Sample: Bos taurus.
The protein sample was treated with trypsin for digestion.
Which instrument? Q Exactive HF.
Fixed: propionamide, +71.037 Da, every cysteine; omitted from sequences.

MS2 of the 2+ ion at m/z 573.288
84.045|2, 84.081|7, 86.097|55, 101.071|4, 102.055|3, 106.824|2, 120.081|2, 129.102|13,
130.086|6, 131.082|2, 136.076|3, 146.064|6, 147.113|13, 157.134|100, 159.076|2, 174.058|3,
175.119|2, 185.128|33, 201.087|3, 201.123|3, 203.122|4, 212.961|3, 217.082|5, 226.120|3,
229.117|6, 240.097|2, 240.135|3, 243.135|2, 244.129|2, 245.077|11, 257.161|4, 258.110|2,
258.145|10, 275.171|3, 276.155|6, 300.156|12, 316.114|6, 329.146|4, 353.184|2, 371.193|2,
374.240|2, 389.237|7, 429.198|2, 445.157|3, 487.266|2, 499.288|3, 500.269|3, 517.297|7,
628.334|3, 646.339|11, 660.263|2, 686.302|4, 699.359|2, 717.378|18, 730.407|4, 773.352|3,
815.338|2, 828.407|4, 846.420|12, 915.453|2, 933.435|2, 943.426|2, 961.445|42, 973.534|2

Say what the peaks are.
[(147.113, "y1"), (276.155, "y2"), (389.237, "y3"), (517.297, "y4"), (646.339, "y5"), (717.378, "y6"), (846.420, "y7"), (961.445, "y8"), (185.128, "b2"), (300.156, "b3"), (429.198, "b4"), (129.102, "y1-H2O"), (130.086, "y1-NH3"), (258.145, "y2-H2O"), (499.288, "y4-H2O"), (500.269, "y4-NH3"), (628.334, "y5-H2O"), (828.407, "y7-H2O"), (157.134, "a2"), (201.087, "int EA"), (201.123, "int LD-CO"), (217.082, "int DE-CO"), (229.117, "int LD"), (240.097, "int EQ-H2O"), (243.135, "int LE"), (245.077, "int DE"), (258.110, "int EQ"), (316.114, "int DEA"), (329.146, "int AEQ"), (353.184, "int EQL-H2O"), (371.193, "int EQL"), (445.157, "int DEAE"), (84.045, "E-H2O immonium"), (84.081, "K-NH3 immonium"), (86.097, "L/I immonium"), (101.071, "Q immonium"), (102.055, "E immonium")]

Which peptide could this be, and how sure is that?
ALDEAEQLEK
Probability: 99%
Alternative assignments: none close